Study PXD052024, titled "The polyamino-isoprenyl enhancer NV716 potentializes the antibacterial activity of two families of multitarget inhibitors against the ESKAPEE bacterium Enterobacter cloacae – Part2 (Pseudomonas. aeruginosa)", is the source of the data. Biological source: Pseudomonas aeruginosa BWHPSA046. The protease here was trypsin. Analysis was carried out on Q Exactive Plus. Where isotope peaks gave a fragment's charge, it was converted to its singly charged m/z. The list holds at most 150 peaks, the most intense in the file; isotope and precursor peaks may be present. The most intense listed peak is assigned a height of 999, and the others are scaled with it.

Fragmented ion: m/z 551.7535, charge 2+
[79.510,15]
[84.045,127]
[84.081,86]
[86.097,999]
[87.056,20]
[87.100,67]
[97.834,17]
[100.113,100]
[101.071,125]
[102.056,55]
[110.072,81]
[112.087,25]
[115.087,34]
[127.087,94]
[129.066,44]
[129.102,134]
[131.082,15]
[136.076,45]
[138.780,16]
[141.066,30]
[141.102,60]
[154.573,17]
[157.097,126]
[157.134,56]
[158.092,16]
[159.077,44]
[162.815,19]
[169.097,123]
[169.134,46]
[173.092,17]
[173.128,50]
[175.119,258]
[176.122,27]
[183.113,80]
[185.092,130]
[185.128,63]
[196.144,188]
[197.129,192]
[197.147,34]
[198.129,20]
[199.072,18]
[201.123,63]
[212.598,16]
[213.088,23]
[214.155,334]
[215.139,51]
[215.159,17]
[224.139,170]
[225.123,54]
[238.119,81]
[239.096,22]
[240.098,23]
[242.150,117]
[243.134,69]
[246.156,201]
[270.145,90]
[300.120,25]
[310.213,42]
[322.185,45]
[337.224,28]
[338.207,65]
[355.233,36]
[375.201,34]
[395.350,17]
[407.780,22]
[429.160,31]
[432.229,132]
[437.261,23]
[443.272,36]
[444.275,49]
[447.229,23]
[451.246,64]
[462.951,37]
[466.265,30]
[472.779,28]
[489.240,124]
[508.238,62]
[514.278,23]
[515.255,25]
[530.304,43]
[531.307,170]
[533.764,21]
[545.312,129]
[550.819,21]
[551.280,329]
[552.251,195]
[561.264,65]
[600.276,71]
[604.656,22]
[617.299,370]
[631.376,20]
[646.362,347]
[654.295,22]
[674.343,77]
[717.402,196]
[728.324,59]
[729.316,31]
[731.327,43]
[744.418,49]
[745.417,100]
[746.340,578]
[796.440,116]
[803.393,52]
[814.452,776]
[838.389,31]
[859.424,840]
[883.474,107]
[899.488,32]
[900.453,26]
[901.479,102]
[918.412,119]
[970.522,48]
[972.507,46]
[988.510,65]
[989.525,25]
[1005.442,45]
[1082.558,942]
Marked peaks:
84.045,immonium E-H2O
86.097,immonium L/I
87.100,immonium L/I iso1
102.056,immonium E
112.087,immonium R-NH3
157.097,a2+
158.092,y1-NH3+
175.119,y1+
176.122,y1+ iso1
185.092,b2+
300.120,b3+
375.201,y3+
429.160,b4+
508.238,y8++
561.264,y4+
674.343,y5+
728.324,b6+
803.393,y6+
918.412,y7+
Rank 1: SPDEIE[Carbamidomethyl]AER
Probability: 0.65
Also possible: SPDEIEAE[Carbamidomethyl]R (prob. 0.05)